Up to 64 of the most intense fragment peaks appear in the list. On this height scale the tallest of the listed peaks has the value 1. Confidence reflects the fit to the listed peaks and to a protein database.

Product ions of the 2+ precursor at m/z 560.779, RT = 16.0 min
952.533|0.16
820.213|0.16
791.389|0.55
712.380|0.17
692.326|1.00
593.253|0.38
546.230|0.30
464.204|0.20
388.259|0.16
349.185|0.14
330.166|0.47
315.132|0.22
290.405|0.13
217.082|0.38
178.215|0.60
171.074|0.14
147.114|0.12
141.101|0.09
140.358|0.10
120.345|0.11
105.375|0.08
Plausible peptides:
1) TDLVVEDSSR [99%]
Modified residues: none
Molecular formula: C45H77N13O20
Calculated mass: 1119.5408 Da
Matched intensity: 52%
Bonds covered: 5 of 9
Protein: Uncharacterized protein (I4F81_007328, A0ACC3C4U7)
Location: 32-41
Precursor neutral mass: 1119.543 Da
Stretches of unproven order: T1-D2, E6-D7, S8-R10
Explained peaks: 217.082 b2, 330.166 b3, 349.185 y3, 593.253 y5, 692.326 y6, 791.389 y7

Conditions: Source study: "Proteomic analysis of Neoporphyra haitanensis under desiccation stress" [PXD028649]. organism=Pyropia haitanensis. The sample: material: thalli; treatment: hydrated (control). The enzyme used for digestion was trypsin. The peptide ions were fragmented by HCD; the mass spectrometer was Orbitrap Fusion Lumos.